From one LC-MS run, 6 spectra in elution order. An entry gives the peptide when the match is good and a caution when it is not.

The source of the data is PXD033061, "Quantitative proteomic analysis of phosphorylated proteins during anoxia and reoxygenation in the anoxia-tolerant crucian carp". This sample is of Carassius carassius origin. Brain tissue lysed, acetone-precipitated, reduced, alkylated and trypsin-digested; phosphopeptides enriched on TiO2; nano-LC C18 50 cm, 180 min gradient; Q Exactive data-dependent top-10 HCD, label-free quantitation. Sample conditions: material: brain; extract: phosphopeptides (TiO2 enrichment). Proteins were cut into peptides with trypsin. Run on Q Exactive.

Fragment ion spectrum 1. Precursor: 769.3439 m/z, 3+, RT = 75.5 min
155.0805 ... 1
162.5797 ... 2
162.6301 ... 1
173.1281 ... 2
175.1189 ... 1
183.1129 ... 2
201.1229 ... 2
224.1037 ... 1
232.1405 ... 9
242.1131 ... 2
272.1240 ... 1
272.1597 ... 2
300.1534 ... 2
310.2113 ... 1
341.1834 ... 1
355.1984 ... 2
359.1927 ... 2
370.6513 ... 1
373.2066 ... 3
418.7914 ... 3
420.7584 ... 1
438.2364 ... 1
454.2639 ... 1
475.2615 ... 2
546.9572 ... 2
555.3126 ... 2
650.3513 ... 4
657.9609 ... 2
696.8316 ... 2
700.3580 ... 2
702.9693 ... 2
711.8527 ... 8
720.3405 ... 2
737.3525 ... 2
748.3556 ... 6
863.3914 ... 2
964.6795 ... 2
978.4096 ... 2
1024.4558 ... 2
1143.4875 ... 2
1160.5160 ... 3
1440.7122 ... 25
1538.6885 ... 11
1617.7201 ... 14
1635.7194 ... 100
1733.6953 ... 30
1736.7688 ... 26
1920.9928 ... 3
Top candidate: VTTGLTPGSYAS[Phospho]LDDASDKDGR, probability 75%; else VTTGLTPGS[Phospho]YASLDDASDKDGR, probability 20%
From protein: CLIP-associating protein 2 isoform X1 (clasp2, A0A6P6RGA5); Residues: 620-641
Fragment assignments (top candidate):
155.0805: int. PG
173.1281: a2
175.1189: y1
183.1129: b2-H2O
201.1229: b2
224.1037: int. PGS-H2O
232.1405: y2
242.1131: int. PGS
272.1597: int. TGL
341.1834: b4-H2O
359.1927: b4
373.2066: int. TTGL
454.2639: b5-H2O
475.2615: y4
555.3126: b6-H2O
748.3556: y7
863.3914: y8
978.4096: y9
1160.5160: y11-H3PO4
1635.7194: y16-H3PO4
1733.6953: y16
1736.7688: y17-H3PO4

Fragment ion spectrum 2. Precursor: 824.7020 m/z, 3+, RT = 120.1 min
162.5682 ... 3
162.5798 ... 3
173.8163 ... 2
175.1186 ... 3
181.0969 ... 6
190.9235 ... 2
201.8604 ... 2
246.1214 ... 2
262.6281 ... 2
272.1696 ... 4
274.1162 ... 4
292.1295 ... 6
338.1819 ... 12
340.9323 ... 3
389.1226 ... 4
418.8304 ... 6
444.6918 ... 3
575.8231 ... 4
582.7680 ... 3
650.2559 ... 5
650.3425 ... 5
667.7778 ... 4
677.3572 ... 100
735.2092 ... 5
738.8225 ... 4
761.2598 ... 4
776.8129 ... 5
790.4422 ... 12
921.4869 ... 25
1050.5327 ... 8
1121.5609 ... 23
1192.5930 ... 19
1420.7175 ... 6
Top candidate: YQTGS[Phospho]PSHDNLAAEMLPIEYR, probability 65%; else YQTGSPS[Phospho]HDNLAAEMLPIEYR, probability 15%; else YQT[Phospho]GSPSHDNLAAEMLPIEYR, probability 5%
From protein: Protein Hook homolog 1 isoform X1 (LOC113120972, A0A6P6RPI1); Residues: 449-469
Fragment assignments (top candidate):
175.1186: y1
274.1162: b2-H2O
292.1295: b2
338.1819: y2
677.3572: y5
790.4422: y6
921.4869: y7
1050.5327: y8
1121.5609: y9
1192.5930: y10

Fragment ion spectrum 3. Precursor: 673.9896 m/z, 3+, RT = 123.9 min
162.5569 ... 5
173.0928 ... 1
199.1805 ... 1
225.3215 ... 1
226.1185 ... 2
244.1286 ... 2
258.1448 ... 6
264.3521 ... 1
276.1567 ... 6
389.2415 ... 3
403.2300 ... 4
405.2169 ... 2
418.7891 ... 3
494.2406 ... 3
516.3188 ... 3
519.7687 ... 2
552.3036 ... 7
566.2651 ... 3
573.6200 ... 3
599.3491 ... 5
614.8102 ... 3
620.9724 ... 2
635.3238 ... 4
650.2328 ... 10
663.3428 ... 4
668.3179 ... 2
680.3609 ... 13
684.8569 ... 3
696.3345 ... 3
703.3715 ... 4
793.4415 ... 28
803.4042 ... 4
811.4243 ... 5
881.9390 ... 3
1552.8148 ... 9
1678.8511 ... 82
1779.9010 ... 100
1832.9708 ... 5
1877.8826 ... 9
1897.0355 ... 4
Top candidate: AATGS[Phospho]FNRDNLLQYLEK, probability 98%
Explained intensity: 79%; Cleavages seen: 9 of 16; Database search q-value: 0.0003; From protein: Tropomodulin-3-like (LOC113118570, A0A6P6RDW3); Residues: 59-75
Fragment assignments:
173.0928: int. AT
226.1185: b3-H2O
244.1286: b3
258.1448: y2-H2O
276.1567: y2
389.2415: y3
405.2169: int. LQY
552.3036: y4
663.3428: y5-NH3
668.3179: parent-NH3^3
680.3609: y5
703.3715: y11^2
793.4415: y6
811.4243: y13-H3PO4^2
1552.8148: y12
1678.8511: y14-H3PO4
1779.9010: y15-H3PO4
1877.8826: y15

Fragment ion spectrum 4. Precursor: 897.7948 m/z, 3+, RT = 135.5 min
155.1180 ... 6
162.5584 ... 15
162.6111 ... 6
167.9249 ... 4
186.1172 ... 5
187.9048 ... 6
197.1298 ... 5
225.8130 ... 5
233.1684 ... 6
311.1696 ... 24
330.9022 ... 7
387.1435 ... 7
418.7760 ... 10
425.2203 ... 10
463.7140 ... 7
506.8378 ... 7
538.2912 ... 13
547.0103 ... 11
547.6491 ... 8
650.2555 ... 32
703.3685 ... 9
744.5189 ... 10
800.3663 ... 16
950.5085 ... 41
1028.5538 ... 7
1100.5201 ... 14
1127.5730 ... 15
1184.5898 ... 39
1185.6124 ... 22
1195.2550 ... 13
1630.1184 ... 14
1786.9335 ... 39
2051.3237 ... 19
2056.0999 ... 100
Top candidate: S[Phospho]IQNLGVLLTTSTVGHTSVATGEGLR, probability 90%
Explained intensity: 54%; Cleavages seen: 6 of 25; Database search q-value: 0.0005; From protein: RING-type E3 ubiquitin transferase (LOC113058648, A0A6P6LGB9); Residues: 316-341
Fragment assignments:
311.1696: b3-H3PO4
425.2203: b4-H3PO4
538.2912: b5-H3PO4
703.3685: y7
950.5085: y19^2
1028.5538: y21^2
1127.5730: y11
1184.5898: y12
1786.9335: y18
2056.0999: y21

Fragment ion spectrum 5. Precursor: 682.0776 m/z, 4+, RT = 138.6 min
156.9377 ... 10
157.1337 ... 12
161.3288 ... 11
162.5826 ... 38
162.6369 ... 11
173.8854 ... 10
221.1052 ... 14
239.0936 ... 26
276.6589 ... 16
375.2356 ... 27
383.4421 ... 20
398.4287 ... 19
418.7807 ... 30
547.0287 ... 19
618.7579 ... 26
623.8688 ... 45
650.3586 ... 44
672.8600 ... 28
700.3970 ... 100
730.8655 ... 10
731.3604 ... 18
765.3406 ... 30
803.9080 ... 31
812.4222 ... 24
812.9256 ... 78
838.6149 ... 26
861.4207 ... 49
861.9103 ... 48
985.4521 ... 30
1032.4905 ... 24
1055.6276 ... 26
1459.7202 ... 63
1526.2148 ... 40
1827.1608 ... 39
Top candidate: DKESAISLC[Carbamidomethyl]DFDLRPPT[Phospho]PIDLSR, probability 90%
Explained intensity: 39%; Cleavages seen: 7 of 22; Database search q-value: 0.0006; From protein: Proline-rich transmembrane protein 3-like (LOC113107848, A0A6P6PYF3); Residues: 816-838
Fragment assignments:
375.2356: y3
623.8688: y11-H3PO4^2
672.8600: y11^2
700.3970: y6
731.3604: b7
803.9080: y13^2
812.4222: y14-H3PO4^2
861.4207: y14^2
1032.4905: y17-H2O^2
1459.7202: y12

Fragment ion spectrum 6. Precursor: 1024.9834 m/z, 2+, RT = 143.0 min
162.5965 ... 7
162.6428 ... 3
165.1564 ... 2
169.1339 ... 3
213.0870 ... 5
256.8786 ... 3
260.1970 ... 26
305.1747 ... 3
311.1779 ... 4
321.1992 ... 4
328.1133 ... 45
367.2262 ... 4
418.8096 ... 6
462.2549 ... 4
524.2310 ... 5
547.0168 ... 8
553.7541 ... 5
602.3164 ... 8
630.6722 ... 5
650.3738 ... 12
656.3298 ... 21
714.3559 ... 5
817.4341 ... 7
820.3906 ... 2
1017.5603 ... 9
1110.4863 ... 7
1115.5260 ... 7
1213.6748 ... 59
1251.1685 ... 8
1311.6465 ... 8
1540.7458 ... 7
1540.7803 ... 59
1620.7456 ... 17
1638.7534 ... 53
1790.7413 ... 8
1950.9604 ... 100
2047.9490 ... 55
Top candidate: [Gln->pyro-Glu]-QWLPDDPVSLSKS[Phospho]ASDIK, probability 65%; else [Gln->pyro-Glu]-QWLPDDPVSLS[Phospho]KSASDIK, probability 15%; else [Gln->pyro-Glu]-QWLPDDPVSLSKSAS[Phospho]DIK, probability 5%; else other, probability 15%
From protein: Rho GTPase-activating protein 1-like (LOC113106099, A0A6P6PQV5); Residues: 33-50
Fragment assignments (top candidate):
213.0870: int. PD
260.1970: y2
328.1133: int. PDD
462.2549: y4
524.2310: int. PDDPV
602.3164: y6-H3PO4
656.3298: y12^2
817.4341: y8-H3PO4
1017.5603: y10-H3PO4
1115.5260: y10
1213.6748: y12-H3PO4
1311.6465: y12
1540.7803: y15-H3PO4
1620.7456: y15-H2O
1638.7534: y15